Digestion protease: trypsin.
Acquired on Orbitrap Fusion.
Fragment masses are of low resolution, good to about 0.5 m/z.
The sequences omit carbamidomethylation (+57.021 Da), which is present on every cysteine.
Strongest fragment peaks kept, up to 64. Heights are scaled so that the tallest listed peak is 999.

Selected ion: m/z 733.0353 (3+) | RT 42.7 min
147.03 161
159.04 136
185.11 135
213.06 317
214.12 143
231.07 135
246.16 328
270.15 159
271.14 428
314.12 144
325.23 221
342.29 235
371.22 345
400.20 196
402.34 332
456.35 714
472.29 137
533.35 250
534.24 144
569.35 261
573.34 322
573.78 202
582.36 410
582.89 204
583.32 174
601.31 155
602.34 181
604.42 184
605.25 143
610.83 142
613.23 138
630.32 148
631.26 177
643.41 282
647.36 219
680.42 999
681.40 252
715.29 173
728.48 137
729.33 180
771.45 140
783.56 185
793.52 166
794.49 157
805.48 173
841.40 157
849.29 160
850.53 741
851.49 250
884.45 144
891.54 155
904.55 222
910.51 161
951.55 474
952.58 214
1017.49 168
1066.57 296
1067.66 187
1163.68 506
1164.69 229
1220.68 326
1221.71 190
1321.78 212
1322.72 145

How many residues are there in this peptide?
It contains 21 residues.

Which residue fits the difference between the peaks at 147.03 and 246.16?
Measured gap 99.13 versus residue mass 99.07: a match to valine (V).

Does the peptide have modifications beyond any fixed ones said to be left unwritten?
No modifications to list.

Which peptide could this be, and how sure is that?
VNGVEFTETGPDTGIFMGVVK, 99%

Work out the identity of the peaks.
y1 (147.03), y2 (246.16), b3 (271.14), a4 (342.29), y4 (402.34), y5 (533.35), y11-H2O 2+ (573.34), y11 2+ (582.36), y12 2+ (610.83), y6 (680.42), y6 13C (681.40), b7-H2O (729.33), y7 (793.52), y8 (850.53), y8 13C (851.49), y9 (951.55), y9 13C (952.58), y10 (1066.57), y10 13C (1067.66), y11 (1163.68), y11 13C (1164.69), y12 (1220.68), y12 13C (1221.71), y13 (1321.78), y13 13C (1322.72)

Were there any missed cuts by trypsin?
Missed sites: 0.

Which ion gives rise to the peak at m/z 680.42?
For m/z 680.42, the assignment is y6: the last 6 residues (FMGVVK), charge 1+.

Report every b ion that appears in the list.
b3.

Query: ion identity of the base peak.
The m/z 680.42 peak is y6, meaning the last 6 residues (FMGVVK), charge 1+.